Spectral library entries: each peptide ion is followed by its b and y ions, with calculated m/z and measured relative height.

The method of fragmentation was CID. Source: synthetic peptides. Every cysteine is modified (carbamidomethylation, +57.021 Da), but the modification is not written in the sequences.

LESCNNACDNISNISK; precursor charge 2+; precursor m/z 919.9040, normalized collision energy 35
MZ=330.166|INT=0.9 [b3]
MZ=347.229|INT=8.7 [y3]
MZ=445.733|INT=0.4 [y8(2+)]
MZ=461.272|INT=15.4 [y4]
MZ=490.197|INT=1.8 [b4]
MZ=548.304|INT=73.0 [y5]
MZ=561.266|INT=0.1 [y10(2+)]
MZ=604.240|INT=3.7 [b5]
MZ=618.288|INT=0.9 [y11(2+)]
MZ=661.388|INT=15.9 [y6]
MZ=675.309|INT=2.3 [y12(2+)]
MZ=718.282|INT=7.2 [b6]
MZ=755.325|INT=19.6 [y13(2+)]
MZ=775.431|INT=31.3 [y7]
MZ=789.320|INT=17.6 [b7]
MZ=798.841|INT=100.0 [y14(2+)]
MZ=863.362|INT=3.6 [y15(2+)]
MZ=890.458|INT=33.3 [y8]
MZ=949.350|INT=3.7 [b8]
MZ=1050.488|INT=78.2 [y9]
MZ=1064.377|INT=16.5 [b9]
MZ=1121.526|INT=45.2 [y10]
MZ=1178.420|INT=5.4 [b10]
MZ=1235.568|INT=26.2 [y11]
MZ=1291.504|INT=33.6 [b11]
MZ=1349.611|INT=22.3 [y12]
MZ=1378.536|INT=8.1 [b12]
MZ=1492.579|INT=8.1 [b13]
MZ=1509.642|INT=3.5 [y13]
MZ=1596.674|INT=7.2 [y14]
MZ=1605.663|INT=25.0 [b14]
MZ=1692.695|INT=4.9 [b15]
MZ=1725.717|INT=0.1 [y15]

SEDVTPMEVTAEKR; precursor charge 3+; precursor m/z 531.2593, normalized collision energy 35
MZ=175.119|INT=0.4 [y1]
MZ=217.082|INT=8.6 [b2]
MZ=252.150|INT=0.1 [y4(2+)]
MZ=303.214|INT=1.8 [y2]
MZ=332.109|INT=5.2 [b3]
MZ=352.208|INT=0.1 [y6(2+)]
MZ=416.730|INT=0.4 [y7(2+)]
MZ=431.177|INT=2.9 [b4]
MZ=432.257|INT=0.9 [y3]
MZ=482.250|INT=0.6 [y8(2+)]
MZ=503.294|INT=1.0 [y4]
MZ=581.300|INT=15.9 [y10(2+)]
MZ=604.341|INT=1.2 [y5]
MZ=629.278|INT=0.1 [b6]
MZ=630.834|INT=15.5 [y11(2+)]
MZ=688.348|INT=100.0 [y12(2+)]
MZ=703.410|INT=0.8 [y6]
MZ=760.318|INT=0.4 [b7]
MZ=832.452|INT=1.2 [y7]
MZ=889.361|INT=0.2 [b8]
MZ=963.493|INT=0.3 [y8]
MZ=988.429|INT=0.1 [b9]
MZ=1060.546|INT=0.1 [y9]
MZ=1289.557|INT=0.1 [b12]

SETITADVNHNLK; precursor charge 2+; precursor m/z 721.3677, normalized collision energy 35
MZ=217.082|INT=3.7 [b2]
MZ=260.197|INT=2.3 [y2]
MZ=318.130|INT=14.0 [b3]
MZ=362.709|INT=0.5 [y6(2+)]
MZ=374.240|INT=8.1 [y3]
MZ=420.222|INT=2.1 [y7(2+)]
MZ=431.214|INT=3.6 [b4]
MZ=455.741|INT=3.1 [y8(2+)]
MZ=506.265|INT=17.2 [y9(2+)]
MZ=511.299|INT=11.7 [y4]
MZ=532.261|INT=6.1 [b5]
MZ=562.807|INT=20.3 [y10(2+)]
MZ=591.773|INT=2.5 [b11(2+)]
MZ=603.298|INT=2.6 [b6]
MZ=613.330|INT=66.1 [y11(2+)]
MZ=625.342|INT=24.2 [y5]
MZ=648.315|INT=2.1 [b12(2+)]
MZ=677.852|INT=2.0 [y12(2+)]
MZ=724.410|INT=2.2 [y6]
MZ=817.394|INT=1.9 [b8]
MZ=839.437|INT=51.8 [y7]
MZ=910.474|INT=53.6 [y8]
MZ=931.437|INT=1.4 [b9]
MZ=1011.522|INT=100.0 [y9]
MZ=1068.496|INT=9.7 [b10]
MZ=1124.606|INT=11.4 [y10]
MZ=1182.539|INT=8.9 [b11]
MZ=1225.654|INT=6.5 [y11]
MZ=1295.623|INT=13.1 [b12]

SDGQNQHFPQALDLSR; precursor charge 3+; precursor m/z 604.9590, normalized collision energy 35
MZ=175.119|INT=3.8 [y1]
MZ=188.121|INT=0.2 [y3(2+)]
MZ=203.066|INT=7.3 [b2]
MZ=260.088|INT=4.2 [b3]
MZ=262.151|INT=5.3 [y2]
MZ=302.177|INT=1.4 [y5(2+)]
MZ=375.235|INT=36.1 [y3]
MZ=384.157|INT=2.0 [b7(2+)]
MZ=388.146|INT=7.8 [b4]
MZ=450.251|INT=50.8 [y8(2+)]
MZ=457.691|INT=7.1 [b8(2+)]
MZ=490.262|INT=58.3 [y4]
MZ=502.189|INT=9.4 [b5]
MZ=506.218|INT=7.0 [b9(2+)]
MZ=523.785|INT=23.0 [y9(2+)]
MZ=570.247|INT=35.8 [b10(2+)]
MZ=592.315|INT=49.4 [y10(2+)]
MZ=603.346|INT=1.2 [y5]
MZ=630.248|INT=4.0 [b6]
MZ=656.344|INT=9.6 [y11(2+)]
MZ=662.307|INT=15.8 [b12(2+)]
MZ=674.383|INT=45.0 [y6]
MZ=713.365|INT=59.2 [y12(2+)]
MZ=719.821|INT=13.7 [b13(2+)]
MZ=767.307|INT=11.7 [b7]
MZ=776.363|INT=18.5 [b14(2+)]
MZ=777.395|INT=16.0 [y13(2+)]
MZ=802.442|INT=16.4 [y7]
MZ=805.905|INT=100.0 [y14(2+)]
MZ=863.419|INT=4.1 [y15(2+)]
MZ=899.495|INT=20.0 [y8]
MZ=914.375|INT=16.6 [b8]
MZ=1011.428|INT=1.4 [b9]
MZ=1046.563|INT=1.9 [y9]
MZ=1139.486|INT=0.4 [b10]
MZ=1183.622|INT=0.4 [y10]

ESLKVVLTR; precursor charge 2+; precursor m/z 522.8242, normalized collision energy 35
MZ=175.119|INT=7.6 [y1]
MZ=217.082|INT=1.3 [b2]
MZ=276.167|INT=7.3 [y2]
MZ=294.197|INT=1.5 [y5(2+)]
MZ=330.166|INT=4.1 [b3]
MZ=358.245|INT=14.6 [y6(2+)]
MZ=385.245|INT=1.1 [b7(2+)]
MZ=389.251|INT=24.4 [y3]
MZ=414.787|INT=16.1 [y7(2+)]
MZ=458.261|INT=36.7 [b4]
MZ=458.303|INT=36.7 [y8(2+)]
MZ=488.319|INT=86.8 [y4]
MZ=557.329|INT=15.4 [b5]
MZ=587.388|INT=100.0 [y5]
MZ=656.398|INT=6.0 [b6]
MZ=715.482|INT=29.2 [y6]
MZ=769.482|INT=3.7 [b7]
MZ=828.567|INT=5.5 [y7]
MZ=870.529|INT=6.2 [b8]
MZ=915.599|INT=1.3 [y8]

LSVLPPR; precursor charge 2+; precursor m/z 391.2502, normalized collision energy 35
MZ=175.119|INT=1.1 [y1]
MZ=201.123|INT=23.9 [b2]
MZ=241.658|INT=0.4 [y4(2+)]
MZ=272.172|INT=1.2 [y2]
MZ=291.192|INT=18.0 [y5(2+)]
MZ=300.192|INT=23.8 [b3]
MZ=334.708|INT=2.0 [y6(2+)]
MZ=369.224|INT=100.0 [y3]
MZ=413.276|INT=45.4 [b4]
MZ=482.309|INT=44.4 [y4]
MZ=510.329|INT=0.3 [b5]
MZ=581.377|INT=48.9 [y5]
MZ=607.381|INT=0.4 [b6]
MZ=668.409|INT=5.1 [y6]

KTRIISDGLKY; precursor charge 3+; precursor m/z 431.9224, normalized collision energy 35
MZ=182.081|INT=58.3 [y1]
MZ=212.134|INT=0.4 [y3(2+)]
MZ=230.150|INT=0.4 [b2]
MZ=240.644|INT=0.8 [y4(2+)]
MZ=250.171|INT=1.0 [b4(2+)]
MZ=298.158|INT=21.2 [y5(2+)]
MZ=306.713|INT=6.2 [b5(2+)]
MZ=310.176|INT=14.1 [y2]
MZ=341.674|INT=15.9 [y6(2+)]
MZ=350.229|INT=9.1 [b6(2+)]
MZ=386.251|INT=1.1 [b3]
MZ=398.216|INT=0.6 [y7(2+)]
MZ=407.743|INT=25.3 [b7(2+)]
MZ=423.260|INT=5.8 [y3]
MZ=436.253|INT=3.4 [b8(2+)]
MZ=480.282|INT=29.9 [y4]
MZ=492.795|INT=39.1 [b9(2+)]
MZ=499.335|INT=1.5 [b4]
MZ=532.809|INT=12.0 [y9(2+)]
MZ=556.843|INT=71.0 [b10(2+)]
MZ=583.332|INT=100.0 [y10(2+)]
MZ=595.309|INT=17.3 [y5]
MZ=612.419|INT=3.9 [b5]
MZ=682.341|INT=21.5 [y6]
MZ=699.451|INT=1.1 [b6]
MZ=795.425|INT=0.9 [y7]
MZ=814.478|INT=3.9 [b7]
MZ=871.500|INT=2.1 [b8]
MZ=908.509|INT=0.5 [y8]
MZ=984.584|INT=17.0 [b9]

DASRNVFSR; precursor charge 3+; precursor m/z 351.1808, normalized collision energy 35
MZ=175.119|INT=3.8 [y1]
MZ=187.071|INT=17.2 [b2]
MZ=205.113|INT=7.0 [y3(2+)]
MZ=215.606|INT=1.1 [b4(2+)]
MZ=254.648|INT=3.1 [y4(2+)]
MZ=262.151|INT=14.5 [y2]
MZ=272.627|INT=4.0 [b5(2+)]
MZ=274.103|INT=4.4 [b3]
MZ=311.669|INT=1.7 [y5(2+)]
MZ=322.162|INT=36.9 [b6(2+)]
MZ=389.720|INT=4.3 [y6(2+)]
MZ=395.696|INT=4.7 [b7(2+)]
MZ=409.219|INT=65.5 [y3]
MZ=430.204|INT=3.2 [b4]
MZ=433.236|INT=100.0 [y7(2+)]
MZ=439.212|INT=0.9 [b8(2+)]
MZ=468.754|INT=3.6 [y8(2+)]
MZ=508.288|INT=1.3 [y4]
MZ=544.247|INT=4.0 [b5]
MZ=622.331|INT=0.4 [y5]
MZ=643.316|INT=3.0 [b6]

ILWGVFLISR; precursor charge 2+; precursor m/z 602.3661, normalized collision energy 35
MZ=175.119|INT=2.5 [y1]
MZ=227.175|INT=20.4 [b2]
MZ=262.151|INT=14.1 [y2]
MZ=318.197|INT=0.3 [y5(2+)]
MZ=375.235|INT=19.1 [y3]
MZ=396.242|INT=0.5 [y7(2+)]
MZ=413.255|INT=11.3 [b3]
MZ=470.276|INT=15.1 [b4]
MZ=488.319|INT=17.4 [y4]
MZ=489.282|INT=65.2 [y8(2+)]
MZ=545.824|INT=8.1 [y9(2+)]
MZ=569.345|INT=34.9 [b5]
MZ=635.388|INT=51.6 [y5]
MZ=716.413|INT=14.0 [b6]
MZ=734.456|INT=14.4 [y6]
MZ=791.477|INT=34.2 [y7]
MZ=829.497|INT=16.7 [b7]
MZ=942.581|INT=18.7 [b8]
MZ=977.557|INT=100.0 [y8]
MZ=1029.613|INT=5.5 [b9]
MZ=1090.641|INT=1.9 [y9]

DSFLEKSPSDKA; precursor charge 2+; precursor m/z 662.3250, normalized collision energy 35
MZ=203.066|INT=0.2 [b2]
MZ=218.150|INT=5.8 [y2]
MZ=333.177|INT=9.7 [y3]
MZ=350.135|INT=20.2 [b3]
MZ=366.698|INT=0.8 [y7(2+)]
MZ=404.198|INT=0.3 [b7(2+)]
MZ=420.209|INT=2.0 [y4]
MZ=431.219|INT=0.5 [y8(2+)]
MZ=452.724|INT=0.9 [b8(2+)]
MZ=463.219|INT=13.8 [b4]
MZ=487.761|INT=11.0 [y9(2+)]
MZ=517.262|INT=31.5 [y5]
MZ=553.754|INT=2.0 [b10(2+)]
MZ=561.295|INT=26.1 [y10(2+)]
MZ=592.261|INT=24.6 [b5]
MZ=604.294|INT=100.0 [y6]
MZ=604.812|INT=100.0 [y11(2+)]
MZ=617.801|INT=19.1 [b11(2+)]
MZ=720.356|INT=6.3 [b6]
MZ=732.389|INT=43.8 [y7]
MZ=807.388|INT=28.9 [b7]
MZ=861.431|INT=48.9 [y8]
MZ=904.441|INT=4.6 [b8]
MZ=974.515|INT=28.6 [y9]
MZ=991.473|INT=8.6 [b9]
MZ=1106.500|INT=34.1 [b10]
MZ=1121.584|INT=4.4 [y10]
MZ=1234.595|INT=0.1 [b11]

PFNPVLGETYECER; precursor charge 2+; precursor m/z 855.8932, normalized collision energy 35
MZ=245.128|INT=1.6 [b2]
MZ=304.162|INT=0.7 [y2]
MZ=359.171|INT=31.0 [b3]
MZ=456.224|INT=3.6 [b4]
MZ=464.192|INT=7.6 [y3]
MZ=493.698|INT=0.2 [y7(2+)]
MZ=555.293|INT=11.2 [b5]
MZ=578.751|INT=0.4 [y9(2+)]
MZ=593.235|INT=8.3 [y4]
MZ=628.285|INT=1.5 [y10(2+)]
MZ=668.377|INT=27.5 [b6]
MZ=676.811|INT=17.5 [y11(2+)]
MZ=725.398|INT=9.6 [b7]
MZ=733.833|INT=24.1 [y12(2+)]
MZ=756.298|INT=12.1 [y5]
MZ=807.367|INT=1.6 [y13(2+)]
MZ=857.346|INT=0.1 [y6]
MZ=955.488|INT=3.2 [b9]
MZ=986.388|INT=13.4 [y7]
MZ=1043.410|INT=100.0 [y8]
MZ=1118.552|INT=2.2 [b10]
MZ=1156.494|INT=38.0 [y9]
MZ=1247.594|INT=2.5 [b11]
MZ=1255.562|INT=4.9 [y10]
MZ=1352.615|INT=70.6 [y11]
MZ=1407.625|INT=0.7 [b12]
MZ=1466.658|INT=16.4 [y12]
MZ=1536.667|INT=2.2 [b13]
MZ=1613.726|INT=0.4 [y13]

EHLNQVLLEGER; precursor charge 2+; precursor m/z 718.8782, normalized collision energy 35
MZ=267.109|INT=22.1 [b2]
MZ=304.162|INT=3.1 [y2]
MZ=358.701|INT=0.1 [y6(2+)]
MZ=361.183|INT=49.9 [y3]
MZ=361.185|INT=49.9 [b6(2+)]
MZ=380.193|INT=23.6 [b3]
MZ=472.264|INT=6.0 [y8(2+)]
MZ=474.269|INT=0.7 [b8(2+)]
MZ=490.226|INT=54.3 [y4]
MZ=494.236|INT=5.6 [b4]
MZ=529.285|INT=0.2 [y9(2+)]
MZ=567.301|INT=1.3 [b10(2+)]
MZ=585.828|INT=3.4 [y10(2+)]
MZ=603.310|INT=69.8 [y5]
MZ=622.294|INT=12.0 [b5]
MZ=631.822|INT=0.8 [b11(2+)]
MZ=654.357|INT=31.9 [y11(2+)]
MZ=716.394|INT=0.7 [y6]
MZ=721.363|INT=0.9 [b6]
MZ=815.462|INT=61.1 [y7]
MZ=834.447|INT=19.6 [b7]
MZ=943.521|INT=37.3 [y8]
MZ=947.531|INT=19.0 [b8]
MZ=1057.564|INT=100.0 [y9]
MZ=1076.573|INT=18.9 [b9]
MZ=1133.595|INT=2.0 [b10]
MZ=1170.648|INT=83.0 [y10]
MZ=1262.638|INT=6.0 [b11]
MZ=1307.707|INT=0.1 [y11]